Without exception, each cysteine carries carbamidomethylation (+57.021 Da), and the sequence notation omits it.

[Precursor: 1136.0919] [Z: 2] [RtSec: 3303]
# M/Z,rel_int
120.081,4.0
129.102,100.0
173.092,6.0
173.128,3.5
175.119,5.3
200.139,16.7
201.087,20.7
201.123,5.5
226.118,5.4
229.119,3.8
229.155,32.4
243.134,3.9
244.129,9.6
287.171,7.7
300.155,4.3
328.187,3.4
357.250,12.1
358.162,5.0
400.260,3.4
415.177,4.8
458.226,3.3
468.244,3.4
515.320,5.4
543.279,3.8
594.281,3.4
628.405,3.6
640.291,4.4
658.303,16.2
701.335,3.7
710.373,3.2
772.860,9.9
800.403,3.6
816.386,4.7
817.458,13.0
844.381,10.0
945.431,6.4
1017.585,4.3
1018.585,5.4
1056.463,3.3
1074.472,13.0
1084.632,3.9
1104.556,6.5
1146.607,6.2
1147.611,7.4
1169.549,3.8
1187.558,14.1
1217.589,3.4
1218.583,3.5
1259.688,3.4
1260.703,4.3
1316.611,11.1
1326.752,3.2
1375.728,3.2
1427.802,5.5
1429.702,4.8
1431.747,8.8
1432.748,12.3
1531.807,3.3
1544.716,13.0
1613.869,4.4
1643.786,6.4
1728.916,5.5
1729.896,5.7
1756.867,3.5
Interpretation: AEVDKDWTEIELDVLSAKPL, probability 99%
PTMs: none | Elemental formula: C102H163N23O35 | Calculated monoisotopic mass: 2270.1682 Da | Precursor error: +0.5 ppm | Matched intensity: 58% | Bonds covered: 16 of 19 | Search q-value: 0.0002 | Neutral mass: 2270.169 Da | Residues whose order the peaks leave open: A1-E2, S16-A17, P19-L20
Assignments: {"a2": 173.09, "LS-CO internal": 173.13, "AK internal": 200.14, "b2": 201.09, "LS internal": 201.12, "EV internal": 229.12, "y2": 229.16, "EI internal": 243.13, "DK internal": 244.13, "SAK internal": 287.17, "b3": 300.16, "LDV internal": 328.19, "y3": 357.25, "ELD internal": 358.16, "b4": 415.18, "VDKD internal": 458.23, "y5": 515.32, "b5": 543.28, "b10++": 594.28, "y6": 628.41, "b6-H2O": 640.29, "b6": 658.30, "b13++": 772.86, "a7": 816.39, "b7": 844.38, "b8": 945.43, "b9-H2O": 1056.46, "b9": 1074.47, "y10": 1084.63, "b10-H2O": 1169.55, "b10": 1187.56, "b11": 1316.61, "y12": 1326.75, "y13": 1427.80, "b12": 1429.70, "b13": 1544.72, "y14": 1613.87, "b14": 1643.79, "y15": 1728.92, "b15": 1756.87}

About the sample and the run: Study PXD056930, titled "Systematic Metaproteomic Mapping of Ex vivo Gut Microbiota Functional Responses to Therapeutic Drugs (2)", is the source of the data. The sample: organism: human gut metagenome; material: feces (ex vivo cultured gut microbiota). For digestion, trypsin was used. The mass spectrometer used was Orbitrap Exploris 480, with HCD as the fragmentation method.